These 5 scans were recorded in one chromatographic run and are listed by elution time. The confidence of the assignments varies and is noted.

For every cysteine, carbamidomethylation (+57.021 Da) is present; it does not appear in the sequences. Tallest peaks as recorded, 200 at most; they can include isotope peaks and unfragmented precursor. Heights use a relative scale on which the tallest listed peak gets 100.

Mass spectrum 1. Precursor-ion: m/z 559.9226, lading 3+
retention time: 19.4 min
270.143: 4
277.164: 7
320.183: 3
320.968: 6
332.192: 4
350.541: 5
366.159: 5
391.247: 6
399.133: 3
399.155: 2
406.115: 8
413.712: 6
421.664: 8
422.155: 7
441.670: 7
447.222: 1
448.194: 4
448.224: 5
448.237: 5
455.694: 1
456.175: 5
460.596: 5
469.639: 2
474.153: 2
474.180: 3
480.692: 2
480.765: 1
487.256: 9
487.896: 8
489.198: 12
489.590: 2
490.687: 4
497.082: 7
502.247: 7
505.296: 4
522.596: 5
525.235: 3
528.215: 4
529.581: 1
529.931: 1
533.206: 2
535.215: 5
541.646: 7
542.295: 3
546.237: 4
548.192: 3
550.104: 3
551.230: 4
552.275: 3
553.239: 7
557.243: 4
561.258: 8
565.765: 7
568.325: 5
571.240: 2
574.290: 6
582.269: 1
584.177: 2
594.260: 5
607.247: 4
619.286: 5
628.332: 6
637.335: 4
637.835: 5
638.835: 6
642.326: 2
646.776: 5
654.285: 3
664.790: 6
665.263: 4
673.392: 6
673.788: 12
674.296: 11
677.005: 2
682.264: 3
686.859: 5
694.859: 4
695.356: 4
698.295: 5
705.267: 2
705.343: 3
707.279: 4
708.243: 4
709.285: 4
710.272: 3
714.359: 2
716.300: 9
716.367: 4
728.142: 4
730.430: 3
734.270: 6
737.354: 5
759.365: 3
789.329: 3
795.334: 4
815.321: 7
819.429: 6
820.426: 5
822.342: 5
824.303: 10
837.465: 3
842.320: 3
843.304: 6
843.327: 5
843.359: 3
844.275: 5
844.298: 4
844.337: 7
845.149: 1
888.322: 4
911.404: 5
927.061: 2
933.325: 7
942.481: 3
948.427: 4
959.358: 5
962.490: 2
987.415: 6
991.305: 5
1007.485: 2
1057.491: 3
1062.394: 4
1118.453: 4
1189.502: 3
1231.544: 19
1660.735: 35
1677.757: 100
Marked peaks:
332.192,y3 +GQK
447.222,y4 +N(deam)
673.392,y6 +LI
487.256,y8++ +HY
637.335,y11++ +KGD
759.365,y13++ +ED
533.206,b4
842.320,b7 +GDH
421.664,b7++
1118.453,b9 +YL
1231.544,b10 +I
673.788,b11++ +N(deam)
819.429,y7-NH3
628.332,y11-H2O++
824.303,b7-H2O
551.230,b9-NH3++
664.790,b11-H2O++
665.263,b11-NH3++
1677.757,parent
637.835,y11++ isotope
820.426,y7-NH3 isotope
Plausible peptides: {"CEDKGDHYLIN(deam)GQK": "98%"}
Molecular formula: C70H108N20O26S
Mass error: -0.3 ppm
Share of listed intensity explained: 31%
Bond coverage: 9 of 13
From protein: Acyl-CoA dehydrogenase (CCNA_02128, A0A0H3CB66)
Location: 153-166
Organism: Caulobacter vibrioides

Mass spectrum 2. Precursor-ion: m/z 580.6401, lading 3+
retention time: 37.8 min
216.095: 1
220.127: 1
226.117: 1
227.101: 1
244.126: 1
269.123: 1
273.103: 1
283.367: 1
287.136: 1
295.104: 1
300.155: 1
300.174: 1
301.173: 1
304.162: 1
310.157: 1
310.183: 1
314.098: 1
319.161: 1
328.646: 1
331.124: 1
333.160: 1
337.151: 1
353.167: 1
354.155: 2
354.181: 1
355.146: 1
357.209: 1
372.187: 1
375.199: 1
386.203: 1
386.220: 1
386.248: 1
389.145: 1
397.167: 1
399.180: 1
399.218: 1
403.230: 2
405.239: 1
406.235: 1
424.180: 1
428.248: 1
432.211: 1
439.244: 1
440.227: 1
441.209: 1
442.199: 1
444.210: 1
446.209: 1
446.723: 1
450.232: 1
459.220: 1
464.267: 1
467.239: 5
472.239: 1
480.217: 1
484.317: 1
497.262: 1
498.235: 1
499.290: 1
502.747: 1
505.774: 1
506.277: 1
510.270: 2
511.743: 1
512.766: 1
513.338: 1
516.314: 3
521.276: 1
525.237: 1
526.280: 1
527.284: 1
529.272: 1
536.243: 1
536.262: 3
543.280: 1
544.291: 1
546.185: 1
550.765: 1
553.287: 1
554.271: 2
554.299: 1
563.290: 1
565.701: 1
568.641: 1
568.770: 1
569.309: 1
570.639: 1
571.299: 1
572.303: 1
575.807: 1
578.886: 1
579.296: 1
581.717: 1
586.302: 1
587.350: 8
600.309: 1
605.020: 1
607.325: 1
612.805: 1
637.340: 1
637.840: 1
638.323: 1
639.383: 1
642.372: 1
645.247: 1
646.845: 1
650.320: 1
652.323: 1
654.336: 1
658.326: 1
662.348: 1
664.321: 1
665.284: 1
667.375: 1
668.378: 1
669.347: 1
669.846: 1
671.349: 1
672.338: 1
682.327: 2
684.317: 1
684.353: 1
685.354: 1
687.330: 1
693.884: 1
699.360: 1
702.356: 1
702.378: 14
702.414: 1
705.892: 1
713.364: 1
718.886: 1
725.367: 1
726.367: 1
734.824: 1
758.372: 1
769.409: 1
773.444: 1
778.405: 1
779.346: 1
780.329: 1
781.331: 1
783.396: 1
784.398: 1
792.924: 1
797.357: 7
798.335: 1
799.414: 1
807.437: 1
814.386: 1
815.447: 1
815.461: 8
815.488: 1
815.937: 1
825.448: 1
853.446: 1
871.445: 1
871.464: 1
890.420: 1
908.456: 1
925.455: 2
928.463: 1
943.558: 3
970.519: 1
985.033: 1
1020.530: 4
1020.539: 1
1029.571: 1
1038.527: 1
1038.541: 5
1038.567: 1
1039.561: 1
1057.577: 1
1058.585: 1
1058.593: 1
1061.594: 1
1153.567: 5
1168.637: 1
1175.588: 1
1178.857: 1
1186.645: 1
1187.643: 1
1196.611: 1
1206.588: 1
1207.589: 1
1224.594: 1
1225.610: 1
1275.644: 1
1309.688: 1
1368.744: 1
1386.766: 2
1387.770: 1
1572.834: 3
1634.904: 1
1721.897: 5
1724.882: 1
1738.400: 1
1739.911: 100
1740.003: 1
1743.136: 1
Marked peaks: nothing assigned
Plausible peptides: no confident match

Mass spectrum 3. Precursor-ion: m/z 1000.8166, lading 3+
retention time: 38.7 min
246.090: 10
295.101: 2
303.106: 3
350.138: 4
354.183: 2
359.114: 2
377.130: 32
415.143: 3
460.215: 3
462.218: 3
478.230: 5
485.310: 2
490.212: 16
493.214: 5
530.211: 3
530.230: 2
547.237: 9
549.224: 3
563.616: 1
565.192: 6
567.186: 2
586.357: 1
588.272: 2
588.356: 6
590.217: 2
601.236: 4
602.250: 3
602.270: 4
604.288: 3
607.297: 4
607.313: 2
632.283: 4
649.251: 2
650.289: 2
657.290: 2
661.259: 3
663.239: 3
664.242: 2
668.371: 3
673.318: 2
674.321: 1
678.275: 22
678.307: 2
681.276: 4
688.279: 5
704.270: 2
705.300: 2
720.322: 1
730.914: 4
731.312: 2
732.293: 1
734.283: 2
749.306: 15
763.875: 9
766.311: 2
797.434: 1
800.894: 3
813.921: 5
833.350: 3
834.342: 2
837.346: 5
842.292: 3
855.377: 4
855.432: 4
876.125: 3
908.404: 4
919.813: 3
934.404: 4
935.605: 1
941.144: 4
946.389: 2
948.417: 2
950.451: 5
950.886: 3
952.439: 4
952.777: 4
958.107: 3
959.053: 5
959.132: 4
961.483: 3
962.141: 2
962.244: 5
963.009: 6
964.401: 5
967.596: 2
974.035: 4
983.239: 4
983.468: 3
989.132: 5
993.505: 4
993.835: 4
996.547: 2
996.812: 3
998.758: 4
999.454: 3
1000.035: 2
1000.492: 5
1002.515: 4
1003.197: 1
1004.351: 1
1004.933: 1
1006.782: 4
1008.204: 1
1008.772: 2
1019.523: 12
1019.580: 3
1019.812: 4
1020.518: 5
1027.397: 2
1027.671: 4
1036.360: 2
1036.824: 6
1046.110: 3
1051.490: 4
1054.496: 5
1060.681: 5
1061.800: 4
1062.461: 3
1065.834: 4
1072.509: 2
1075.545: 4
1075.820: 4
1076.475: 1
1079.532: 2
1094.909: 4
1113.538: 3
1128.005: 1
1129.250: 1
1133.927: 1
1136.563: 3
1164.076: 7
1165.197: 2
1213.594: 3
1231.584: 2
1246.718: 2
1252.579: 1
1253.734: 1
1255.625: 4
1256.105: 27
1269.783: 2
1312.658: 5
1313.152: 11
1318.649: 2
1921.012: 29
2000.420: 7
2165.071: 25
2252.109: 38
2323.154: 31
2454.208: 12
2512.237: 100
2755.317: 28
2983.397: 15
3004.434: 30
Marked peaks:
485.310,y4
586.357,y5 +T
1213.594,y11
607.297,y11++
961.483,y18++
2165.071,y20 +QD
2252.109,y21 +S
2323.154,y22 +A
2454.208,y23 +M
1256.105,y24++ +G
1312.658,y25++ +L
2755.317,y26 +M
246.090,b2 +NM
377.130,b3 +M
490.212,b4 +L
547.237,b5 +G
678.275,b6 +M
749.306,b7 +A
964.401,b9 +SQ
983.468,y9-H2O
359.114,b3-H2O
530.211,b5-NH3
661.259,b6-NH3
731.312,b7-H2O
732.293,b7-NH3
946.389,b9-H2O
462.218,a4
1313.152,y25++ isotope
Plausible peptides: {"NMMLGMASQDPSLVGVRPN(deam)GQDDTPQLK": "30%", "NMMLGMASQ(deam)DPSLVGVRPNGQDDTPQLK": "10%"}
Same sequence; the site is what is uncertain.

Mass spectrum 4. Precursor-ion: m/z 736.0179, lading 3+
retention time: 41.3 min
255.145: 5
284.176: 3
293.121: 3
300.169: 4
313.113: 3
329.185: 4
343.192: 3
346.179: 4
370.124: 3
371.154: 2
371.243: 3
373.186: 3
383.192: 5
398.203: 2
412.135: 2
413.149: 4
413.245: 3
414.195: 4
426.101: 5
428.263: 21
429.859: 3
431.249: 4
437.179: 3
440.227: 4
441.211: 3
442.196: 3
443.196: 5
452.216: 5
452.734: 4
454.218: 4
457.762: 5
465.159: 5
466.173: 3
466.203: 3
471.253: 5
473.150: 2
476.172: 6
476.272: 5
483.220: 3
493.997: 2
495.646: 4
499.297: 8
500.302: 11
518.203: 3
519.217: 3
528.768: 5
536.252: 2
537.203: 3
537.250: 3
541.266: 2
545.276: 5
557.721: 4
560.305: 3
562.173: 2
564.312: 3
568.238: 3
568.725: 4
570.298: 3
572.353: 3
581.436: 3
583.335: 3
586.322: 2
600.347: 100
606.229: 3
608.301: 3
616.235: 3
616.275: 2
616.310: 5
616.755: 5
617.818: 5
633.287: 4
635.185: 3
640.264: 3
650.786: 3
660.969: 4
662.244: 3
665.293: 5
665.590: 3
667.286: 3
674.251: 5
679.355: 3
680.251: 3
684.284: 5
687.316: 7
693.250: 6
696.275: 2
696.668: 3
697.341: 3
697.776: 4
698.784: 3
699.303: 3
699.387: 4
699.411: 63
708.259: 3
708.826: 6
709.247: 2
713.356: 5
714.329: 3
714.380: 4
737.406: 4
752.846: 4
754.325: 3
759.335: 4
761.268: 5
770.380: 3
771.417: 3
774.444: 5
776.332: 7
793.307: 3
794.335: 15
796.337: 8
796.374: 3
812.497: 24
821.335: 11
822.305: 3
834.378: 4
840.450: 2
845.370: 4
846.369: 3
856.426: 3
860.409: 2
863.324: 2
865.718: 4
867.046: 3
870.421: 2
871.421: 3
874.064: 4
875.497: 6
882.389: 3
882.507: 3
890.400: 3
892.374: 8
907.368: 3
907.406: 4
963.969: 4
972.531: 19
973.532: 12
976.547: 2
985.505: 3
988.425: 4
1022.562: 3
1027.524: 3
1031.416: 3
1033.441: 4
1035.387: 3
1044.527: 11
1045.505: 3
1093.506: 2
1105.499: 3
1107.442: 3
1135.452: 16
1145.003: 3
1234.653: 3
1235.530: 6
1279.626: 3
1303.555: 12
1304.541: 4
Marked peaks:
371.243,y3 +VPR
428.263,y4 +G
499.297,y5 +A
600.347,y6 +T
699.411,y7 +V
812.497,y8 +I
972.531,y9 +C
708.259,b7
821.335,b8 +I
892.374,b9 +A
1135.452,b12 +GAD
255.145,y2-NH3
680.251,a7
329.185,int(VTAG)
465.159,int(AN(deam)DY)
973.532,y9 isotope
Plausible peptides: {"GAN(deam)DYADIAGADVCIVTAGVPR": "90%"}
Molecular formula: C93H148N26O34S
Mass error: -2.4 ppm
Share of listed intensity explained: 36%
Bond coverage: 11 of 21
From protein: Malate dehydrogenase (mdh, B8GVT2)
Location: 62-83
Organism: Caulobacter vibrioides

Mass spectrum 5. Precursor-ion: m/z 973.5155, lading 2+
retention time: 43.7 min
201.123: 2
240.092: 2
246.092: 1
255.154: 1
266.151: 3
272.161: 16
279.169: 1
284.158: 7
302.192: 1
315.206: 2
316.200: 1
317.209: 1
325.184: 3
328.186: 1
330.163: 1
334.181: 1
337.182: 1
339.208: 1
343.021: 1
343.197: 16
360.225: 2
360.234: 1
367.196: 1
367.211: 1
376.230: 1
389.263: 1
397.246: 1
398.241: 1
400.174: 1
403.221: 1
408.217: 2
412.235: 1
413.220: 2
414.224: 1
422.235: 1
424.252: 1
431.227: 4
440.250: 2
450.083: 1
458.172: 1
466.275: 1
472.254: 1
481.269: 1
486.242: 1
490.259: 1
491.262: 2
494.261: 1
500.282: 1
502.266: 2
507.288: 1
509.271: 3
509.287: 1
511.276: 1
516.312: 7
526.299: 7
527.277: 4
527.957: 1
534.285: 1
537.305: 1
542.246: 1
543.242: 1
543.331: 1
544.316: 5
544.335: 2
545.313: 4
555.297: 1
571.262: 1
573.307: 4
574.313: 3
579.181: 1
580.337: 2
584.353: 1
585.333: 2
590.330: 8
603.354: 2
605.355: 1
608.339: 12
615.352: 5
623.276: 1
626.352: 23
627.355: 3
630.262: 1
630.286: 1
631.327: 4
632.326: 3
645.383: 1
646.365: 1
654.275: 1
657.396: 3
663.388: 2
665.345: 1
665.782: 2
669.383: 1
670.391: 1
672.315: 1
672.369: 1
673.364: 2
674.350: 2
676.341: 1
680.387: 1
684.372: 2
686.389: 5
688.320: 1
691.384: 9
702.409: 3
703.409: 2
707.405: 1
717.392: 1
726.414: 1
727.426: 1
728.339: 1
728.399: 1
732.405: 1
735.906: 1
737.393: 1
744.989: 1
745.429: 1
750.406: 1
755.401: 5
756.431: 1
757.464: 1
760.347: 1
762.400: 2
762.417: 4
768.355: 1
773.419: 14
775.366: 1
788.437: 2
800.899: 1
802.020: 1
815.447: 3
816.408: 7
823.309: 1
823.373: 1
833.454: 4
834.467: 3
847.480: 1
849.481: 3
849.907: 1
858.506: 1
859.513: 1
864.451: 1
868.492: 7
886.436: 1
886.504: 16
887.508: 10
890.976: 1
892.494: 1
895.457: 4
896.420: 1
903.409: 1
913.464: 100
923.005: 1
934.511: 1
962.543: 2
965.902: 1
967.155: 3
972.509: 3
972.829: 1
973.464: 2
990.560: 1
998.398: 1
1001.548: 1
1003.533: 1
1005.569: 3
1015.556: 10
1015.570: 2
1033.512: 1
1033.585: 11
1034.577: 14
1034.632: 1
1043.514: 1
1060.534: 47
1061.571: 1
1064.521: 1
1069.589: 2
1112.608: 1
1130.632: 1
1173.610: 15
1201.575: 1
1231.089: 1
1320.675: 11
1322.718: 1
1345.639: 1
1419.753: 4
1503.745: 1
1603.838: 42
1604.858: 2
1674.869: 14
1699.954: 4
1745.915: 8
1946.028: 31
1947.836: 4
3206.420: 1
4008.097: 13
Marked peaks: nothing assigned
Plausible peptides: no reliable match

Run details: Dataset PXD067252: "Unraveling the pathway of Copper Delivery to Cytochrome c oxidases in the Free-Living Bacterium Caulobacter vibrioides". Derived from Caulobacter vibrioides NA1000. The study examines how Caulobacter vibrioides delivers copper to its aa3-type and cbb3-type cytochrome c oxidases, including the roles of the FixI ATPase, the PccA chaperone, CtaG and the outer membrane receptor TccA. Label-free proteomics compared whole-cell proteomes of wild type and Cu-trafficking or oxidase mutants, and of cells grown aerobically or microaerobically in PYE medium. Experimental condition: strain: NA1000; material: whole cells. The peptides result from digestion with trypsin. The instrument in this experiment was timsTOF Pro.